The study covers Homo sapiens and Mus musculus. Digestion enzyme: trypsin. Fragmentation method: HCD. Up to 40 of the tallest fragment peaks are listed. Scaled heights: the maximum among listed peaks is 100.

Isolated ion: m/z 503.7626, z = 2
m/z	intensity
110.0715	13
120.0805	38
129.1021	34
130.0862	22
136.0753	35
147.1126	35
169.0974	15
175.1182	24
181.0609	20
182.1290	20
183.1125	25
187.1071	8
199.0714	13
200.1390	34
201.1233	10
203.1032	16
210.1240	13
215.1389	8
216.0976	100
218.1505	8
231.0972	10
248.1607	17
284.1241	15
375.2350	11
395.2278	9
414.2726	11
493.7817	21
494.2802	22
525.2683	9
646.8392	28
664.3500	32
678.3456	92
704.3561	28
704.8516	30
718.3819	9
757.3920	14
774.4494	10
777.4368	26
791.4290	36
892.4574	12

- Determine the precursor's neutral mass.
  1005.511 Da, the result of (m/z minus 1.00728) times 2.

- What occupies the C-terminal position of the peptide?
  Lysine, symbol K.

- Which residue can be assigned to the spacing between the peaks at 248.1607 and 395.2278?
  The match is phenylalanine (F): gap 147.0671, residue mass 147.0684.

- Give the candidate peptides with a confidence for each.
  #1 SQLPADFTK [90%]

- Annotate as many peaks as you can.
  120.0805: F immonium
129.1021: y1-18
130.0862: y1-17
147.1126: y1
199.0714: b2-17
216.0976: b2
248.1607: y2
284.1241: PAD internal
395.2278: y3
678.3456: y6
791.4290: y7

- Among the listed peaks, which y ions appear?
  y1, y2, y3, y6 and y7.

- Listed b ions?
  b2.

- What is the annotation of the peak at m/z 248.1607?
  The identity of the m/z 248.1607 peak is y2: the last 2 residues (TK), charge 1+.